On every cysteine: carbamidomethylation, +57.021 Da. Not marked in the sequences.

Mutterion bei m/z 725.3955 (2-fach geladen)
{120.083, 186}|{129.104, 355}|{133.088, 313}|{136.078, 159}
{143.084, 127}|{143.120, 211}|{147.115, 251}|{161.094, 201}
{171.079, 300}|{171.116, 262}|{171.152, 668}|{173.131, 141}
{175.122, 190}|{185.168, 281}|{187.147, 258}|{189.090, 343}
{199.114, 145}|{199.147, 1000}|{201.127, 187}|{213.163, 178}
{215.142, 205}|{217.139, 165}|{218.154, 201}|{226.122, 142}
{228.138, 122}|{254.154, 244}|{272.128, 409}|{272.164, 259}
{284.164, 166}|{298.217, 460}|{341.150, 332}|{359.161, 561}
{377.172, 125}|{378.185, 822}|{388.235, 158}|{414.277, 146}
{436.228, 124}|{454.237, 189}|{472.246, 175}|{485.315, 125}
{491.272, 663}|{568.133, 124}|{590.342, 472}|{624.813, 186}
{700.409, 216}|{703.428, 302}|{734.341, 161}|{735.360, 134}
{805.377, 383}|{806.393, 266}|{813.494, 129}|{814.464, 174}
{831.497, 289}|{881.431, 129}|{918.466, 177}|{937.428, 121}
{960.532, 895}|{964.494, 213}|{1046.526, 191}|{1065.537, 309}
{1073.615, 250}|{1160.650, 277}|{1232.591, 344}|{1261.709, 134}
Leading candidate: STTSIEQLVICAK
Confidence: 99%
Mass error: +15.1 ppm | Matched intensity: 41% | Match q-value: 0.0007 | Residues the ladder does not order: S1-T2, E6-Q7
Identified fragments:
{120.083, 186} "?"|{129.104, 355} "y1-H2O"|{133.088, 313} "?"|{136.078, 159} "?"
{143.084, 127} "?"|{143.120, 211} "?"|{147.115, 251} "y1"|{161.094, 201} "a2"
{171.079, 300} "b2-H2O"|{171.116, 262} "?"|{171.152, 668} "?"|{173.131, 141} "?"
{175.122, 190} "?"|{185.168, 281} "?"|{187.147, 258} "?"|{189.090, 343} "b2"
{199.114, 145} "?"|{199.147, 1000} "?"|{201.127, 187} "y2-NH3"|{213.163, 178} "?"
{215.142, 205} "?"|{217.139, 165} "?"|{218.154, 201} "y2"|{226.122, 142} "?"
{228.138, 122} "?"|{254.154, 244} "?"|{272.128, 409} "b3-H2O"|{272.164, 259} "?"
{284.164, 166} "?"|{298.217, 460} "?"|{341.150, 332} "?"|{359.161, 561} "b4-H2O"
{377.172, 125} "b4"|{378.185, 822} "y3"|{388.235, 158} "?"|{414.277, 146} "?"
{436.228, 124} "?"|{454.237, 189} "?"|{472.246, 175} "b5-H2O"|{485.315, 125} "?"
{491.272, 663} "y4"|{568.133, 124} "?"|{590.342, 472} "y5"|{624.813, 186} "?"
{700.409, 216} "?"|{703.428, 302} "y6"|{734.341, 161} "?"|{735.360, 134} "?"
{805.377, 383} "?"|{806.393, 266} "?"|{813.494, 129} "?"|{814.464, 174} "y7-NH3"
{831.497, 289} "?"|{881.431, 129} "?"|{918.466, 177} "?"|{937.428, 121} "?"
{960.532, 895} "y8"|{964.494, 213} "?"|{1046.526, 191} "?"|{1065.537, 309} "?"
{1073.615, 250} "y9"|{1160.650, 277} "y10"|{1232.591, 344} "?"|{1261.709, 134} "y11"

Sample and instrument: Experimental condition: material: bacterial cells; medium: meat simulation medium; time: exponential growth phase. Peptides were produced with trypsin as the protease. Setup: Q Exactive HF-X, HCD.